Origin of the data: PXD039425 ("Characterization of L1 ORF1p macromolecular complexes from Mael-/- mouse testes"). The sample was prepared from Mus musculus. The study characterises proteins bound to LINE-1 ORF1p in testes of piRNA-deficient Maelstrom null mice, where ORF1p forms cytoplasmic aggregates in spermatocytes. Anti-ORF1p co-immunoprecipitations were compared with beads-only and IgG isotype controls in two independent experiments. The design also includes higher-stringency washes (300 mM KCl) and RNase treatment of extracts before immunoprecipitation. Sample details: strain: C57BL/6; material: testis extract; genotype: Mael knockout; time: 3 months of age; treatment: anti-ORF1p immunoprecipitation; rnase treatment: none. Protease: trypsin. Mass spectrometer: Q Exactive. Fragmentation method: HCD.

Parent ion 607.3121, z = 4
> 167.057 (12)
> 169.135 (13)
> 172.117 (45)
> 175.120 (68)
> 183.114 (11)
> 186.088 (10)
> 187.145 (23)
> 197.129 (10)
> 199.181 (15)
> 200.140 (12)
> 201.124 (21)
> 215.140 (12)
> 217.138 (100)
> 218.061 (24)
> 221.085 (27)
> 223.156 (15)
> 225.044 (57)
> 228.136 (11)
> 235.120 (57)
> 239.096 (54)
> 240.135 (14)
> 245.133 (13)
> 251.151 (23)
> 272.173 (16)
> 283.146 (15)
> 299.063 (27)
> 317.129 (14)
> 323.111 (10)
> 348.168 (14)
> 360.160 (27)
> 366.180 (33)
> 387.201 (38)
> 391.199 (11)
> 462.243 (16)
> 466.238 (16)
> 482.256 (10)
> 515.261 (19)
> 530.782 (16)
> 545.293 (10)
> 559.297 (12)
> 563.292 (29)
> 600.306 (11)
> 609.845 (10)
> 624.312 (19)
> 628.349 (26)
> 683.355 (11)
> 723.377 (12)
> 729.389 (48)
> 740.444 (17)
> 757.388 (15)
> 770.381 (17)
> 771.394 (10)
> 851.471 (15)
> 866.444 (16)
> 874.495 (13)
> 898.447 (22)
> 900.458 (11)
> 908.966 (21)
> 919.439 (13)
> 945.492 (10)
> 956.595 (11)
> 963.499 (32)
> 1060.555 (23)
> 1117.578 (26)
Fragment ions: {"y1 +R": 175.120, "y3 +PD": 387.201, "y4 +Q": 515.261, "y5 +L": 628.349, "y6 +T": 729.389, "y7 +H": 866.444, "y8 +P": 963.499, "y8^2+": 482.256, "y9 +P": 1060.555, "y9^2+": 530.782, "y10 +G": 1117.578, "y10^2+": 559.297, "y16^2+": 908.966, "b2 +MI": 245.133, "b3 +D": 360.160, "b16^3+": 600.306, "y8-H2O": 945.492, "y16-NH3^2+": 900.458, "a2": 217.138, "internal DLH": 366.180, "internal PHLNT": 563.292}
Putative peptide: MIDLHPHLNTHGPPHTLQPDR - 0.99
Calculated mass: 2425.2073 Da
Error: +4.9 ppm
Matched intensity: 42%
Precursor neutral mass: 2425.219 Da
Order not fixed by the main ion series: M1-I2, L4-H5, P6-H11, P19-D20